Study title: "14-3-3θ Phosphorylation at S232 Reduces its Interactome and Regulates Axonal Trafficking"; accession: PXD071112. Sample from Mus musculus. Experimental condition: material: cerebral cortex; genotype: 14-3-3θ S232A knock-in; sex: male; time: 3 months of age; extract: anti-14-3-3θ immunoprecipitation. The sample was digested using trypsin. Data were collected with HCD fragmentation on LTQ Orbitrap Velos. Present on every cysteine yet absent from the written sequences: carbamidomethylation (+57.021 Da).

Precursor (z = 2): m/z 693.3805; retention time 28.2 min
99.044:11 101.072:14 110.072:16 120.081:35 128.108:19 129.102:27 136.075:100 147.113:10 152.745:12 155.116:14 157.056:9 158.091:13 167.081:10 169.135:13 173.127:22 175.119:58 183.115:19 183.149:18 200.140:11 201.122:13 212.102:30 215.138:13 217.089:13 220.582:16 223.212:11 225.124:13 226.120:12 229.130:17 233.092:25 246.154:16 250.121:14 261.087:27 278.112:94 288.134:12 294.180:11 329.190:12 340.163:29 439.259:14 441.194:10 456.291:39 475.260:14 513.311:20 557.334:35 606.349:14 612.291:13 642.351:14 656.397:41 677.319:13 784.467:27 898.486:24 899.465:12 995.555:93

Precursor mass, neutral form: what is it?
Computed: 1384.746 Da. Method: (m/z − 1.00728) × 2.

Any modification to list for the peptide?
No, none.

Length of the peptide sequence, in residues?
Residues: 12.

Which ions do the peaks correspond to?
immonium Y at 136.08 | b2 at 278.11 | y9 at 995.56 | y1 at 175.12 | y6 at 656.40 | y4 at 456.29 | y5 at 557.33 | int PN at 212.10 | int PNQ at 340.16 | b2-NH3 at 261.09 | y7 at 784.47 | y8 at 898.49 | int VT-CO at 173.13 | int VT-H2O at 183.12 | y2-NH3 at 229.13 | y2 at 246.15 | y4-NH3 at 439.26 | immonium Q at 101.07 | a2 at 250.12 | y1-NH3 at 158.09 | int VT at 201.12

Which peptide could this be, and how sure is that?
YNLPNQVTPLAR - near certain

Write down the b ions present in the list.
b2.

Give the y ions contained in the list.
y1, y2, y4, y5, y6, y7, y8 and y9.